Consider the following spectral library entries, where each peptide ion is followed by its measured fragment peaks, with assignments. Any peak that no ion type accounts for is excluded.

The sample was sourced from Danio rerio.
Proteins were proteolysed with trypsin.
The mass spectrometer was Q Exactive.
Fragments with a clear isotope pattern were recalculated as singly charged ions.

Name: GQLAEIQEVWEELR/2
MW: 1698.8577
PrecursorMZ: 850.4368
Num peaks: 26
101.07 6 imm Q
159.09 7 imm W
169.06 24 b2-17
175.12 23 y1
185.13 17 LA internal
186.09 100 b2
201.09 6 AE internal
242.15 6 QL internal
258.11 7 QE internal
288.20 18 y2
299.17 47 b3
314.17 18 LAE internal
370.21 8 b4
417.24 8 y3
482.22 6 b5-17
499.25 10 b5
546.28 13 y4
732.37 47 y5
831.43 27 y6
960.48 40 y7
1071.52 19 y8-17
1088.53 82 y8
1201.62 58 y9
1330.66 62 y10
1401.70 59 y11
1514.77 15 y12
Estimated confidence: almost certain, 99%